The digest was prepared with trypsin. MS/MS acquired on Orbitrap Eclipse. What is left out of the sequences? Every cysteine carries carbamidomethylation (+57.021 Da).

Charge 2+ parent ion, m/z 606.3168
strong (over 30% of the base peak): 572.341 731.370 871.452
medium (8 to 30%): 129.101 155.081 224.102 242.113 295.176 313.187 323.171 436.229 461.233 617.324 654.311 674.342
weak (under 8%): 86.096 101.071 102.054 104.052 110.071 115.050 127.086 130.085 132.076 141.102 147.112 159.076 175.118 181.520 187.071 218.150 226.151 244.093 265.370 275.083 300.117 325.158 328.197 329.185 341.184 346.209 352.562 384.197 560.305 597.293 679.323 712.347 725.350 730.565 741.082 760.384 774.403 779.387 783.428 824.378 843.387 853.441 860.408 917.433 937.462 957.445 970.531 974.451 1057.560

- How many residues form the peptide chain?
  It has 13 residues.

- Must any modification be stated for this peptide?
  None to report.

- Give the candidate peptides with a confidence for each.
  GPSVPSDPGTVAK
Estimated probability: 0.99

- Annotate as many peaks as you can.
  127.09 -> a2 | 129.10 -> y1-H2O | 130.09 -> y1-NH3 | 147.11 -> y1 | 155.08 -> b2 | 159.08 -> int GT | 218.15 -> y2 | 224.10 -> b3-H2O | 242.11 -> b3 | 300.12 -> int PSD | 313.19 -> a4 | 323.17 -> b4-H2O | 329.19 -> int GTVA | 341.18 -> b4 | 436.23 -> y9²⁺ | 572.34 -> y6 | 774.40 -> y8 | 853.44 -> y9-H2O | 871.45 -> y9 | 970.53 -> y10 | 1057.56 -> y11
Further peaks fit a co-eluting peptide: LGM(ox)HSLGMGGEGGGVDQAK/3 at m/z 606.28, with 346.21 -> y3 | 461.23 -> y4 | 560.31 -> y5 | 617.32 -> y6 | 674.34 -> y7 | 712.35 -> b7 | 731.37 -> y8 | 843.39 -> b8 | 860.41 -> y9 | 917.43 -> y10 | 974.45 -> y11